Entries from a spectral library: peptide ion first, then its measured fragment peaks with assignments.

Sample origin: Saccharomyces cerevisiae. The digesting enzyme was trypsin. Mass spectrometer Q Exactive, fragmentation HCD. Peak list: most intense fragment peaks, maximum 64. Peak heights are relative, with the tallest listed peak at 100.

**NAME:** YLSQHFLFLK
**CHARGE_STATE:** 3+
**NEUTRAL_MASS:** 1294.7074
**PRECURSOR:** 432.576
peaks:
136.075	100 [immonium Y]
334.981	52
249.159	27 [a2]
461.245	23
147.112	20 [y1]
130.086	13 [y1-NH3]
129.102	12 [y1-H2O]
120.081	11 [immonium F]
804.476	11 [y6]
110.071	10 [immonium H]
374.213	9
133.086	9
667.416	9 [y5]
402.741	8 [y6(2+)]
510.287	8 [y8(2+)]
98.984	7
333.974	7
105.066	7
260.196	7 [y2]
147.044	6
119.049	6
216.097	6 [int SQ]
520.348	5 [y4]
407.264	5 [y3]
566.828	5 [y9(2+)]
353.155	5 [int SQH]
415.254	5
613.308	5
91.055	5
760.373	4
177.112	4
492.317	4
175.118	4
458.260	4 [y7-NH3(2+)]
873.457	4
674.356	4
737.454	3
101.071	3 [immonium Q]
560.318	3
261.159	3 [int FL]
500.220	3 [int SQHF]
545.285	3 [int HFLF]
623.411	3
482.330	3
183.149	3
210.950	3
303.176	3
233.165	2 [int FL-CO]
211.143	2
277.154	2 [b2]
457.763	2
237.932	2
335.144	2 [int SQH-H2O]
285.133	2 [int HF]
379.234	2
658.369	2
208.953	2
726.391	2
181.061	2
510.334	2
483.763	2
362.026	2
201.123	2 [int LS]
173.128	2 [int LS-CO]
ID confidence: 0.99